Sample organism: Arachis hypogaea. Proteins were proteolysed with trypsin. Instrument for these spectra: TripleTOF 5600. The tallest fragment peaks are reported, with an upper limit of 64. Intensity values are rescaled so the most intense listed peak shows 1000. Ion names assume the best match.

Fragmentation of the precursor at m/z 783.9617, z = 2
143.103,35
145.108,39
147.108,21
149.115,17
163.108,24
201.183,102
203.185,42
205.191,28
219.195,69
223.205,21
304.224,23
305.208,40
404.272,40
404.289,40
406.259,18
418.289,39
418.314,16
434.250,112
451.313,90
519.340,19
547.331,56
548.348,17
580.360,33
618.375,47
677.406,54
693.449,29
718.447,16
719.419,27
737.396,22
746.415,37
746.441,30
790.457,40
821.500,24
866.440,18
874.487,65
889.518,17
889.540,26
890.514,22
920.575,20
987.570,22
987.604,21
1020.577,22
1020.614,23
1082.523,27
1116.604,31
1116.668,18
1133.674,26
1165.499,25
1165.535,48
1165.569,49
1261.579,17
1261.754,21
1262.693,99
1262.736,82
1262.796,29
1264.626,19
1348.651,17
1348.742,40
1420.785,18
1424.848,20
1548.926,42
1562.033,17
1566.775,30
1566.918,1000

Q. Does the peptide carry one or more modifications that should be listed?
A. Yes, report an iTRAQ 8-plex tag on the N-terminus and an iTRAQ 8-plex tag on K8.

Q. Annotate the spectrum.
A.
406.26 a1
434.25 b1
451.31 y1
519.34 a2
547.33 b2
580.36 y2
618.38 b3
693.45 y3
746.44 b4
821.50 y4
874.49 b5
987.57 b6
1020.61 y6
1116.60 b7
1116.67 y7-NH3
1133.67 y7
1566.92 parent

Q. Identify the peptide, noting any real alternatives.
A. [iTRAQ8plex]-ELAQQIEK[iTRAQ8plex] - secure
Probable second peptide in the scan: [iTRAQ8plex]-LETAAVPEK[iTRAQ8plex] (2+), giving y3 677.41, b4 719.42, b5 790.46, b6 889.52